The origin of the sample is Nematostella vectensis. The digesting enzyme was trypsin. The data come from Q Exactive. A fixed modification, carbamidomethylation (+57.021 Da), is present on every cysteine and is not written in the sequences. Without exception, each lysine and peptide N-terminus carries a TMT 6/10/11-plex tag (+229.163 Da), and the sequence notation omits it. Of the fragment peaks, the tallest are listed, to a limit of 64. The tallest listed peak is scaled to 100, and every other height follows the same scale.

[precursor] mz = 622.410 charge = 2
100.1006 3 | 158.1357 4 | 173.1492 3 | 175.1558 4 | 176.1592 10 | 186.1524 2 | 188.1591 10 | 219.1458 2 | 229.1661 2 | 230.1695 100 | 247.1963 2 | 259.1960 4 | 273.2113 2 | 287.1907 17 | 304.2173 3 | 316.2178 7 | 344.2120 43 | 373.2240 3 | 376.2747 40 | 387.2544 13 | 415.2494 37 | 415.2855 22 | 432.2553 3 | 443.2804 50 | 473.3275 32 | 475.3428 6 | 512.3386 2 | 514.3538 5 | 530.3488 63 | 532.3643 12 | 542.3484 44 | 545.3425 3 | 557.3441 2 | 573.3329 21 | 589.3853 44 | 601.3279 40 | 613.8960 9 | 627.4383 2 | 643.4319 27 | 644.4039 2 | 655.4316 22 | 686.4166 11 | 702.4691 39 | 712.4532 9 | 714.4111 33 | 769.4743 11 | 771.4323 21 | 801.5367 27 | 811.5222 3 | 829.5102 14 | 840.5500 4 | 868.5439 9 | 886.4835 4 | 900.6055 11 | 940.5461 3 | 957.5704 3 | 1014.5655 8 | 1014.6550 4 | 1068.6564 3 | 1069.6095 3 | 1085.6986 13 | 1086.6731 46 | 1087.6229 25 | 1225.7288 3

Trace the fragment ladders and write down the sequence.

Neutral mass 1242.805 Da (precursor m/z 622.410, 2+).

Series: y; read from: C-terminus; start: water plus a proton (19.018):
y1 376.2747: +357.2569 = K(+229.16)
y2 475.3428: +99.0681 = V
y3 532.3643: +57.0215 = G
y4 589.3853: +57.0210 = G
y5 702.4691: +113.0838 = L/I
y6 801.5367: +99.0676 = V
y7 900.6055: +99.0688 = V
From the last y ion up to MH+: 343.21 = N with the terminal +229.16

b ladder (N-terminus first), start = proton (1.007):
b1 344.2120: +343.2047 = N with the terminal +229.16
b2 443.2804: +99.0684 = V
b3 542.3484: +99.0680 = V
b4 655.4316: +113.0832 = L/I
b5 712.4532: +57.0216 = G
b6 769.4743: +57.0211 = G
b7 868.5439: +99.0696 = V
From the final b ion to the whole peptide (MH+ minus water): 357.26 = K(+229.16)

For the matched peptide, NVVLGGVK, the calculated mass is 1242.807 Da. The steps do not tell L from I, so the letters chosen there are not shown by the ladders.

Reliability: very strong
Peak identities: cleaved tag at 230.1695, a1 at 316.2178, b1 at 344.2120, y1 at 376.2747, a2 at 415.2855, b2 at 443.2804, y2 at 475.3428, a3 at 514.3538, y3 at 532.3643, b3 at 542.3484, y4 at 589.3853, precursor-NH3++ at 613.8960, a4 at 627.4383, b4 at 655.4316, y5 at 702.4691, b5 at 712.4532, b6 at 769.4743, y6 at 801.5367, a7 at 840.5500, b7 at 868.5439, y7 at 900.6055